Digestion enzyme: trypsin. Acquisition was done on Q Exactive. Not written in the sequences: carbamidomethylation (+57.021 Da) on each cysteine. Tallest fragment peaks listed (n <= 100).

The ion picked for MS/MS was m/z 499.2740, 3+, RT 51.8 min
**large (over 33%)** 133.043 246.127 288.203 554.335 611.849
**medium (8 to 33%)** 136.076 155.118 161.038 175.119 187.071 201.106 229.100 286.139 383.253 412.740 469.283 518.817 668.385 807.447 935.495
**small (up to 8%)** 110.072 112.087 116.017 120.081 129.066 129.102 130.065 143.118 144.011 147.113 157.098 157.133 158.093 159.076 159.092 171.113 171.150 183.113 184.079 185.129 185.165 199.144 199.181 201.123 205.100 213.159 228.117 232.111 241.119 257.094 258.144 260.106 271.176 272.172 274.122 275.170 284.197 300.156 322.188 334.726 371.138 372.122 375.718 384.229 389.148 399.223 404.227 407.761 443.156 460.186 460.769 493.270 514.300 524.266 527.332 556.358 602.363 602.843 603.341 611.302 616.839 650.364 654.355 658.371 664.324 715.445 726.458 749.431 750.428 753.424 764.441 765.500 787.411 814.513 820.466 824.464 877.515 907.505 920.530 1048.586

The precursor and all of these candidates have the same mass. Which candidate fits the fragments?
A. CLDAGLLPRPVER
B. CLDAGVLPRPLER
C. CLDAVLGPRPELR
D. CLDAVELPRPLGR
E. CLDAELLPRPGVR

Option: C; peptide: CLDAVLGPRPELR.

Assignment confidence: 99%
Peak labels: immonium R-NH3 (112.09), a1+ (133.04), internal-AV-CO (143.12), y1-NH3+ (158.09), internal-DA-CO (159.08), internal-AV (171.11), y1+ (175.12), internal-VL-CO (185.17), internal-DA (187.07), internal-VL (213.16), a2+ (246.13), y2-NH3+ (271.18), b2+ (274.12), internal-AVL (284.20), internal-DAV (286.14), y2+ (288.20), internal-LDA (300.16), b3-H2O+ (371.14), y6-NH3++ (375.72), y6++ (384.23), b3+ (389.15), internal-LDAV (399.22), y7-NH3++ (404.23), y7++ (412.74), b4+ (460.19), y8-NH3++ (460.77), y8++ (469.28), prec-H2O+++ (493.27), y4+ (514.30), y9++ (518.82), y10++ (554.34), y11-H2O++ (602.84), y11-NH3++ (603.34), y11++ (611.85), y12++ (668.39), y6-NH3+ (750.43), y7-NH3+ (807.45), y8-NH3+ (920.53)